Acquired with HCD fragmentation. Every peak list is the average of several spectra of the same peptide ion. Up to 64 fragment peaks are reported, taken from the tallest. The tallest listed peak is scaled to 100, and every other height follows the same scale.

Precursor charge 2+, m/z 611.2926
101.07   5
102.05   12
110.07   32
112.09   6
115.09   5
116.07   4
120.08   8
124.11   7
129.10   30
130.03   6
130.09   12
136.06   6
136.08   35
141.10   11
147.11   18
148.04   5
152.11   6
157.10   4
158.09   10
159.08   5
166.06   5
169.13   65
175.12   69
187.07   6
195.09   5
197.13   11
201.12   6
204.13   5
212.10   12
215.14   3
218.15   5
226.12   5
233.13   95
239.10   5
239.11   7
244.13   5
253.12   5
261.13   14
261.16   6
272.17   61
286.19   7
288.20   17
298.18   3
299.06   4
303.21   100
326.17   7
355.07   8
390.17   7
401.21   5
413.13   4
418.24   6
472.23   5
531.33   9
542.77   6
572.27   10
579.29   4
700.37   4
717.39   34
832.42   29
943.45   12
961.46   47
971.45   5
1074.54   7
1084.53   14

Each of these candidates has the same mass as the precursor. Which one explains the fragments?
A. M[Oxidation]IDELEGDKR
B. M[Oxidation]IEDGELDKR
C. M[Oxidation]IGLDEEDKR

B, which is M[Oxidation]IEDGELDKR. b and y ions matched to peaks: 7 for A, 10 for B and 6 for C.

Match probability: 99%
Assignments: y2 303.21, a2 233.13, y1 175.12, y8 961.46, y6 717.39, y7 832.42, b2 261.13, y8-H2O 943.45, E immonium 102.05, b2-CH4SO 197.13, y1-NH3 158.09, y4 531.33, y9 1074.54, b3-CH4SO 326.17, y2-NH3 286.19, b3 390.17, int(GE) 187.07, y3 418.24, R-NH3 immonium 112.09, y3-NH3 401.21, int(DK) 244.13, y8-H2O++ 472.23, int(GE-CO) 159.08, y6-NH3 700.37, parent-CH4SO++ 579.29